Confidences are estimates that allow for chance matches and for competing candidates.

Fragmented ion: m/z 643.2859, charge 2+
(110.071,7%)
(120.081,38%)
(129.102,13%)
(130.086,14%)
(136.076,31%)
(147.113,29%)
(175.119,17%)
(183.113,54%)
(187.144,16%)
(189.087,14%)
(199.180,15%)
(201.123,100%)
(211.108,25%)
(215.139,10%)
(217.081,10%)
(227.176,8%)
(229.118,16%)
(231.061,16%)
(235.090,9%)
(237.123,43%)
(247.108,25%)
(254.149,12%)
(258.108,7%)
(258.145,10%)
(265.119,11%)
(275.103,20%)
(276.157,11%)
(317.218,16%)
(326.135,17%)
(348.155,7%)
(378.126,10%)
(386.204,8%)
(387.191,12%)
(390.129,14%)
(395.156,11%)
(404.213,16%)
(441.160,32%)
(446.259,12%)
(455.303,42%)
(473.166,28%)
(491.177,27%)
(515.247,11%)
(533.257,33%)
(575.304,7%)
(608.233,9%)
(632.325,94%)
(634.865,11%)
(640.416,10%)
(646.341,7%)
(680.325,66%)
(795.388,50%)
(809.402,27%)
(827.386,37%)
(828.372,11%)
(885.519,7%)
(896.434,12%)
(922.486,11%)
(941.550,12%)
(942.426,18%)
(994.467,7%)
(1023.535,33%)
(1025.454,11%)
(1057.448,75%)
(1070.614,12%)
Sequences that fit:
* [Gln->pyro-Glu]-QYDTYGEEGLK (0.99)
Matched intensity: 28%; Bond coverage: 8 of 10; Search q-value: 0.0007; Source protein: DnaJ homolog subfamily B member 11 (Dnajb11, Q6TUG0); Protein positions: 85-95; Precursor neutral mass: 1284.557 Da; Stretches of unproven order: Q1-Y2, G9-L10
What each peak is: 147.113 is y1+, 317.218 is y3+, 446.259 is y4+, 575.304 is y5+, 632.325 is y6+, 795.388 is y7+, 896.434 is y8+, 275.103 is b2+, 390.129 is b3+, 491.177 is b4+, 129.102 is y1-H2O+, 130.086 is y1-NH3+, 473.166 is b4-H2O+, 247.108 is a2+, 136.076 is Y immonium
Likely also present: EVDDFFEQEK [z=2] - 229.118 is b2+, 276.157 is y2+, 404.213 is y3+, 533.257 is y4+, 680.325 is y5+, 942.426 is y7+, 1057.448 is y8+

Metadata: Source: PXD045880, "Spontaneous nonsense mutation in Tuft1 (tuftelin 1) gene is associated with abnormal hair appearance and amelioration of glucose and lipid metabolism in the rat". Biological source: Rattus norvegicus. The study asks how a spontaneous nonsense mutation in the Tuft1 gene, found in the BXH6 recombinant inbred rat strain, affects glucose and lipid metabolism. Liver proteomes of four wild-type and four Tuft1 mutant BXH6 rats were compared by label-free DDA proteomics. Sample conditions: strain: BXH6 recombinant inbred; material: liver; genotype: wild type. The protease here was trypsin. Instrument and fragmentation method: Orbitrap Exploris 480, HCD.